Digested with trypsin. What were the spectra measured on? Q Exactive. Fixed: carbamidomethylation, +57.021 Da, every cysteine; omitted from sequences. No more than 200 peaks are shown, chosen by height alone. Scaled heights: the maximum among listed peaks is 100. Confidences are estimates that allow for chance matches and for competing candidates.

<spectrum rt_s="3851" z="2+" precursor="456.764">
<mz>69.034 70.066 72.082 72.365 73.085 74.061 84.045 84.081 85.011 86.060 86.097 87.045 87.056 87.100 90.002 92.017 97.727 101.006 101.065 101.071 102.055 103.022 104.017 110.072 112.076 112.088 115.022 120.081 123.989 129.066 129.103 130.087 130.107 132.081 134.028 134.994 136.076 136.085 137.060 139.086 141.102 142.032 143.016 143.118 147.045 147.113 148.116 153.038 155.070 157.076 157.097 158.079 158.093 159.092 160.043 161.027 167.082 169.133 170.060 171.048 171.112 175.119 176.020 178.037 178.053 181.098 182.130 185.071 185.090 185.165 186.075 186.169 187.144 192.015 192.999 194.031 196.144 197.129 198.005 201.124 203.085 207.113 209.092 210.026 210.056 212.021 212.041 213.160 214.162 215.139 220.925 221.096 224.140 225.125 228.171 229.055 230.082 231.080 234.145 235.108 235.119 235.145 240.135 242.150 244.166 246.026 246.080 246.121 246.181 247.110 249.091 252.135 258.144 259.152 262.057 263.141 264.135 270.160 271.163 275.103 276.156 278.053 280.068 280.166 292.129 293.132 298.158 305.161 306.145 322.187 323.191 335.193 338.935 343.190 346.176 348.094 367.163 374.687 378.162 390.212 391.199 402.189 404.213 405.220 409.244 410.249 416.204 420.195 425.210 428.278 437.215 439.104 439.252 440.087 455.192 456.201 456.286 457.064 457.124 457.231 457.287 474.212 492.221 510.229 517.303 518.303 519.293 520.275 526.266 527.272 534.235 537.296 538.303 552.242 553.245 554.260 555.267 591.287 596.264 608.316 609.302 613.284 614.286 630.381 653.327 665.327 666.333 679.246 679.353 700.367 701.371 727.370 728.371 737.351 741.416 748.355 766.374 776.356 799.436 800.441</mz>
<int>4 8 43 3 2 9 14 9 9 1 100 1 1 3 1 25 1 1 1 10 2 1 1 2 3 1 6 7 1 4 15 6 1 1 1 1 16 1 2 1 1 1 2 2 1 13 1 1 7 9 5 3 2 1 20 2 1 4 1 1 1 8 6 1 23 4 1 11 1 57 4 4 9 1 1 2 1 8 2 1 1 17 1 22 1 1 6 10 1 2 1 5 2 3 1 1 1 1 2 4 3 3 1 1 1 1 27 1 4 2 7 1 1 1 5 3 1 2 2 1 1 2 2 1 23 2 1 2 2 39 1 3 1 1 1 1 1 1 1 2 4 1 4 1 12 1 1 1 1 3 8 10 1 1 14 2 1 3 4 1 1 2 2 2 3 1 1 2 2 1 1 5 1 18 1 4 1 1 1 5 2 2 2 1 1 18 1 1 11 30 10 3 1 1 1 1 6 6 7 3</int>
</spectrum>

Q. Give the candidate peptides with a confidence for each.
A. LVYQYVK, very high, 99%

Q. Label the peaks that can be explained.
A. 72.082 [immonium V], 73.085 [immonium V 13C], 84.045 [immonium Q-17], 84.081 [immonium K-17], 86.097 [immonium L/I], 87.100 [immonium L/I 13C], 101.071 [immonium Q], 129.103 [y1-18], 130.087 [y1-17], 130.107 [y1-18 13C], 136.076 [immonium Y], 147.113 [y1], 148.116 [y1 13C], 185.165 [a2], 186.169 [a2 13C], 213.160 [b2], 214.162 [b2 13C], 228.171 [y2-18], 246.181 [y2], 391.199 [int. VYQ], 409.244 [y3], 410.249 [y3 13C], 455.192 [int. YQY], 519.293 [y4-18], 520.275 [y4-17], 554.260 [int. VYQY], 555.267 [int. VYQY 13C], 700.367 [y5], 701.371 [y5 13C], 799.436 [y6], 800.441 [y6 13C]
Apparently also in the isolation window: HPSSTVQILGAEK (3+, m/z 456.25): 235.119 [b2], 276.156 [y2], 404.213 [y4], 510.229 [b5], 609.302 [b6], 630.381 [y6]